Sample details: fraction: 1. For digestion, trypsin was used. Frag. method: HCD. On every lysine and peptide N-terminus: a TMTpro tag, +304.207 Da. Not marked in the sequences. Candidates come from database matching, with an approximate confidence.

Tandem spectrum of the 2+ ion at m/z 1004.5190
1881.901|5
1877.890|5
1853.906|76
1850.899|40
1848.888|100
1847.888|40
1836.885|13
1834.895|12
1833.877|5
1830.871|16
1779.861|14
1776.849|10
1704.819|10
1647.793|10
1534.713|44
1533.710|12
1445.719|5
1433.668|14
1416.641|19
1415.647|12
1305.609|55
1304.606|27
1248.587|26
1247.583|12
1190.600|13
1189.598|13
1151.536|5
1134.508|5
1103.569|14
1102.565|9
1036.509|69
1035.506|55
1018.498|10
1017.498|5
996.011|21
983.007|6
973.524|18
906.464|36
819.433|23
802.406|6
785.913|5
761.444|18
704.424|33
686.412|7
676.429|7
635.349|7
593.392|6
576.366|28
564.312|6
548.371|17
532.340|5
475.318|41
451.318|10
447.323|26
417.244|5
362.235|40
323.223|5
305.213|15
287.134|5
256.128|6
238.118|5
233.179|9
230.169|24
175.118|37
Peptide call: GITQGPDESPSAFLER (firm, 99%)
Mods: only the fixed ones
Chemical formula: C81[13C]7H139N21[15N]2O30
Theoretical neutral mass: 2007.0234 Da
Mass error: +0.0 ppm
Matched intensity: 50%
Bonds covered: 12 of 15
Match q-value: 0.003
Peak assignments: y1 (175.118) | internal PSA-H2O (238.118) | internal PSA (256.128) | y2-NH3 (287.134) | tag ion (305.213) | b1 (362.235) | y3 (417.244) | a2 (447.323) | b2 (475.318) | a3 (548.371) | y4 (564.312) | b3 (576.366) | y5 (635.349) | a4 (676.429) | b4-H2O (686.412) | b4 (704.424) | b5 (761.444) | y7-NH3 (802.406) | y7 (819.433) | y8 (906.464) | b7 (973.524) | y9-H2O (1017.498) | y9 (1035.506) | y9 M+1 (1036.509) | b8 (1102.565) | b9 (1189.598) | b9 M+1 (1190.600) | y11 (1247.583) | y12 (1304.606) | y13-NH3 (1415.647) | y13-NH3 M+1 (1416.641) | y14 (1533.710)